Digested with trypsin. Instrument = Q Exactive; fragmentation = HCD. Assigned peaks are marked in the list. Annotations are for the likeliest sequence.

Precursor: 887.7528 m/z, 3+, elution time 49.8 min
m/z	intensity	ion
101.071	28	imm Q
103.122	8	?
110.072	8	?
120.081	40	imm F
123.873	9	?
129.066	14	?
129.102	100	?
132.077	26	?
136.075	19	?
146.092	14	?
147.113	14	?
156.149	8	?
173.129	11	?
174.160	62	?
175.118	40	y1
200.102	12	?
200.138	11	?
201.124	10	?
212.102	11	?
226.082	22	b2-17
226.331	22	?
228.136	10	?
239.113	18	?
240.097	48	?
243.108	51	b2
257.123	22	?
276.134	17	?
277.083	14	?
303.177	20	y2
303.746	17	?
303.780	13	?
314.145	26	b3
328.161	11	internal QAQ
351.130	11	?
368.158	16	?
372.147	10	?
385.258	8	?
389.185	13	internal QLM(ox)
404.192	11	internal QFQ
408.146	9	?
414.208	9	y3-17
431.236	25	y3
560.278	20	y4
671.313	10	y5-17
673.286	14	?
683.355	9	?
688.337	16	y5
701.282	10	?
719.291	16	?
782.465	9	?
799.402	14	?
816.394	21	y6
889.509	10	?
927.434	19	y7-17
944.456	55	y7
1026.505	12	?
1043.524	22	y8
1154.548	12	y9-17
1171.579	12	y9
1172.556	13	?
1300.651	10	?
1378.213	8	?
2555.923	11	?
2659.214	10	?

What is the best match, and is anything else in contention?
#1 NQAQQLM(ox)EQFQQQVQQQEQQR	99%

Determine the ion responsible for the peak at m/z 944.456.
m/z 944.456 represents y7, namely the last 7 residues (QQQEQQR), charge 1+.